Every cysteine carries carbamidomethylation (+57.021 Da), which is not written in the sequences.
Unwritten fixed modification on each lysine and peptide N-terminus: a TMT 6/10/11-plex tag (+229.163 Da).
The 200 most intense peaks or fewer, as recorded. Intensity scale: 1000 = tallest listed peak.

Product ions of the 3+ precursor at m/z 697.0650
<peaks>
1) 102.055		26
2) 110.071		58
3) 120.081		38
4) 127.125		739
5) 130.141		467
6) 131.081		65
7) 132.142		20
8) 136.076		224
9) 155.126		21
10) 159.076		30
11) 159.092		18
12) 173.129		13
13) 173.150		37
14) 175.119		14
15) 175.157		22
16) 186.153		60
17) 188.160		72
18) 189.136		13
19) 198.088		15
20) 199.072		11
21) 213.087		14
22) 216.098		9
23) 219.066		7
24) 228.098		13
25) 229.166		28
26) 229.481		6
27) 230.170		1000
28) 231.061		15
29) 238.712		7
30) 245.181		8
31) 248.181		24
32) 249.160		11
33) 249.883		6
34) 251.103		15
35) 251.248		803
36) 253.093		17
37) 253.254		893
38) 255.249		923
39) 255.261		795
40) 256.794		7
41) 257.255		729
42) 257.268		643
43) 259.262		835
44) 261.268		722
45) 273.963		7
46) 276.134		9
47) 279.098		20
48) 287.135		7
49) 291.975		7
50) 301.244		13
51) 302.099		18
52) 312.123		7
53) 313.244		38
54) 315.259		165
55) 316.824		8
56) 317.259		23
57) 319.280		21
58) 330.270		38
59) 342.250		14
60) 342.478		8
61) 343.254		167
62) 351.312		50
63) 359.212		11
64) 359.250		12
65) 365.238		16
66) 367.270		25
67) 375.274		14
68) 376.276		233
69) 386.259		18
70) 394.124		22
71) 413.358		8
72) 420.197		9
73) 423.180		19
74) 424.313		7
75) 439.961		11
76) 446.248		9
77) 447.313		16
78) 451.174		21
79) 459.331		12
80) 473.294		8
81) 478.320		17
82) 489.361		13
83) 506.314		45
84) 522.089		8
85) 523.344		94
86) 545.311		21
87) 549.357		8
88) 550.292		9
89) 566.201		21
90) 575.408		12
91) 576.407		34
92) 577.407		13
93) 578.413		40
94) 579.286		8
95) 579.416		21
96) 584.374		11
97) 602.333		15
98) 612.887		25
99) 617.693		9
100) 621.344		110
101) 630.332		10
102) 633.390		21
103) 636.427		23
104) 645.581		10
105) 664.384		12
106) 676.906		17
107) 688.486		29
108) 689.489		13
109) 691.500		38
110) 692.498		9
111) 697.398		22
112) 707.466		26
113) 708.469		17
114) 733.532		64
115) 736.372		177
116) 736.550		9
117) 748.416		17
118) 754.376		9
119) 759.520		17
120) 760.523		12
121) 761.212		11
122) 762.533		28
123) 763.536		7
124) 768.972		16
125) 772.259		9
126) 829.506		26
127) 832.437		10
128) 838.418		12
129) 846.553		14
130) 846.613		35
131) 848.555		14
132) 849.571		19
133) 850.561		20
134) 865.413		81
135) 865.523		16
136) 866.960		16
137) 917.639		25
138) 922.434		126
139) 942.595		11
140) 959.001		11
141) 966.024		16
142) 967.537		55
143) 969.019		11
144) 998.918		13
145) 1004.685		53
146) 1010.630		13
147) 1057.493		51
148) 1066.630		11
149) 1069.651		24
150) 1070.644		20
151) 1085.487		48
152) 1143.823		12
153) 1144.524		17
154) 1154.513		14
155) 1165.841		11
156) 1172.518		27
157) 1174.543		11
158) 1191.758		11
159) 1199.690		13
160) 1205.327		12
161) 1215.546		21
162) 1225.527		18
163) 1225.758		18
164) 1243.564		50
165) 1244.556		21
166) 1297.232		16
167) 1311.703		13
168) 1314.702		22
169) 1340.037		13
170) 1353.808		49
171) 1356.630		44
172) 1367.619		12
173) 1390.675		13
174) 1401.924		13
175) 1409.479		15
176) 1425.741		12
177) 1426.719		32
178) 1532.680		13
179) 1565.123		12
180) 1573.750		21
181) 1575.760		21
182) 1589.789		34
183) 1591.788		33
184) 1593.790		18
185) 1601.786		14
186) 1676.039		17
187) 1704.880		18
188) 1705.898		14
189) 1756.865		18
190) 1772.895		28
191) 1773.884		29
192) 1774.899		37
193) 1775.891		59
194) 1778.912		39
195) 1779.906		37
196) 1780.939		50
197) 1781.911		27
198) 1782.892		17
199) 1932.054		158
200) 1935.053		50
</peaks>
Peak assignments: tag ion (230.170), reporter (127.125), reporter (130.141), y_1 (376.276), imm Y (136.076), b_4 (736.372), b_1 (343.254), a_1 (315.259), b_6 (922.434), b_3 (621.344), b_5 (865.413), y_2 (733.532), y_5 (1004.685), b_9 (1243.564), y_8 (1353.808), b_7 (1085.487), b_2 (506.314), b_10 (1356.630), y_3 (846.613), b_8 (1172.518), imm E (102.055), y_7++ (612.887), y_4 (917.639), y_2++ (367.270), a_2 (478.320), b_8-H2O (1154.513), y_1-NH3 (359.250), y_4++ (459.331), y_6++ (584.374)
Proposed sequence: LYDDEGYSALKK [99%]
Mods: only the fixed ones; Elemental formula: C87[13C]12H156N17[15N]3O28; Calculated mass: 2088.1712 Da; Precursor mass error: +1.0 ppm; Explained intensity: 30%; Backbone bonds with an ion: 11 of 11; From protein: Translocon-associated protein subunit delta (MGAL_10B033427, A0A8B6GCA5); Location: 105-116; Species: Mytilus galloprovincialis

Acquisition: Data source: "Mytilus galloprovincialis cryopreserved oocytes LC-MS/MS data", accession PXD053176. This sample is of Mytilus galloprovincialis origin. Recorded for this sample: material: oocytes; multiplexed conditions: seawater control, DMSO 1.5 M, ethylene glycol 1.5 M, each cryoprotectant with flash freezing or monitored slow freezing; fraction: 4. Cleavage enzyme: trypsin. The instrument was LTQ Orbitrap Elite.